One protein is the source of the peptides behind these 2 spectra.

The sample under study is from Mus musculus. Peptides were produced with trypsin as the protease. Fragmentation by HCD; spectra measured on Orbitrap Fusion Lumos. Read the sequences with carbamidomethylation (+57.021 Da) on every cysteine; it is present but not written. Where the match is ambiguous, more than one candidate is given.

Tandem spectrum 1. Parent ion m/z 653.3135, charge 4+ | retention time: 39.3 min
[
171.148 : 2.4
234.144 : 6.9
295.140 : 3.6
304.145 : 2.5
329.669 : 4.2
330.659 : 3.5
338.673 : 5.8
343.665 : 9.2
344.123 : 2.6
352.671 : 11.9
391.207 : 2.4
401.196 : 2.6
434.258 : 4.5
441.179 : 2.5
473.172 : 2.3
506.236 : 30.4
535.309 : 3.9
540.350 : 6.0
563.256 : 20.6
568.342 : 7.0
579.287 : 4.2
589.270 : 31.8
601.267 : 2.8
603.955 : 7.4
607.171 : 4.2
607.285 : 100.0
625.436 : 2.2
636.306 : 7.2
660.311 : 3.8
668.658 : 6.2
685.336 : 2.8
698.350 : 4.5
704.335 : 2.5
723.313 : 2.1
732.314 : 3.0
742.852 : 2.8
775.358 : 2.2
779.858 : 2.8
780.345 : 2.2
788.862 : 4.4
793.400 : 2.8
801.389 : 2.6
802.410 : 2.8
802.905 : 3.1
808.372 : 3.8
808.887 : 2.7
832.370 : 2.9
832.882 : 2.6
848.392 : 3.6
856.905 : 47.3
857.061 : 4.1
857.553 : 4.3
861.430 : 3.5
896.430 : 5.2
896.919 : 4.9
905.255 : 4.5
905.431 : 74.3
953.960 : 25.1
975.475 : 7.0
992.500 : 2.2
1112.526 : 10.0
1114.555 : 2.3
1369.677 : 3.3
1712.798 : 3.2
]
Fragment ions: 234.144 is y2 | 434.258 is y4 | 535.309 is y5 | 861.430 is y7 | 975.475 is y8 | 1112.526 is y9 | 1369.677 is y11 | 685.336 is y11^2 | 742.852 is y12^2 | 808.372 is y13^2 | 1712.798 is y14 | 856.905 is y14^2 | 905.431 is y15^2 | 603.955 is y15^3 | 953.960 is y16^2 | 636.306 is y16^3 | 668.658 is y17^3 | 391.207 is b3 | 506.236 is b4 | 607.285 is b5 | 304.145 is b5^2 | 704.335 is b6 | 352.671 is b6^2 | 801.389 is b7 | 401.196 is b7^2 | 848.392 is y14-NH3^2 | 896.430 is y15-H2O^2 | 896.919 is y15-NH3^2 | 589.270 is b5-H2O | 295.140 is b5-H2O^2 | 343.665 is b6-H2O^2 | 579.287 is a5 | 441.179 is int NYY | 473.172 is int PMDE | 601.267 is int PMDEK
Candidates, best first: {"RSFDTPPPPMDEKHNYYTSISK": "99%"}

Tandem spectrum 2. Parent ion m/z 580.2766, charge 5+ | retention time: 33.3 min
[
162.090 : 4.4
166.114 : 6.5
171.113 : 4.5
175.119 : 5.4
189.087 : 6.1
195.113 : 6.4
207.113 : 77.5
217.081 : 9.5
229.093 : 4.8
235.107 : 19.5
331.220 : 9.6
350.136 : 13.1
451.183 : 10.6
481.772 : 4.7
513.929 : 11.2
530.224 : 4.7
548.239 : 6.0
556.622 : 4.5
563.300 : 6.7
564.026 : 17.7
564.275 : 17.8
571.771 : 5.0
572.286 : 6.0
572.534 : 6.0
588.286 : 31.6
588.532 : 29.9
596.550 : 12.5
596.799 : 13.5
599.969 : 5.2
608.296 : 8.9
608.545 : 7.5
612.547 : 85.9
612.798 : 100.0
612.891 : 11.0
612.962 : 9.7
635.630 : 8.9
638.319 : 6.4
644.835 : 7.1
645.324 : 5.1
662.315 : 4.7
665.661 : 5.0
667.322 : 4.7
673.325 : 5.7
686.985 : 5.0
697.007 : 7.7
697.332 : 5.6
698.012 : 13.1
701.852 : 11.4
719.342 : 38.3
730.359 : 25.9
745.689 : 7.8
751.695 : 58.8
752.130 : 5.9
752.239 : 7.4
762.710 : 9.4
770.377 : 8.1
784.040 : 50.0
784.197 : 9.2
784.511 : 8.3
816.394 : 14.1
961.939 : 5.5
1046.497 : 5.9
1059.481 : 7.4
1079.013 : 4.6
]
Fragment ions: 175.119 is y1 | 331.220 is y2 | 166.114 is y2^2 | 481.772 is y8^2 | 563.300 is y9^2 | 644.835 is y10^2 | 701.852 is y11^2 | 770.377 is y12^2 | 513.929 is y12^3 | 556.622 is y13^3 | 686.985 is y16^3 | 719.342 is y17^3 | 751.695 is y18^3 | 784.040 is y19^3 | 816.394 is y20^3 | 235.107 is b2 | 350.136 is b3 | 451.183 is b4 | 548.239 is b5 | 530.224 is b5-H2O | 207.113 is a2
Candidates, best first: {"SFDTPPPPM[Oxidation]DEKHNYYTSISKDRR": "99%"}

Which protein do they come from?
Phosphoglycerate mutase 2 (Pgam2, O70250).

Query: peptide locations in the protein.
RSFDTPPPPMDEKHNYYTSISK (117-138), SFDTPPPPMDEKHNYYTSISKDRR (118-141).

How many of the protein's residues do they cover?
The peptides include 25 of the 253 residues of the protein (10%).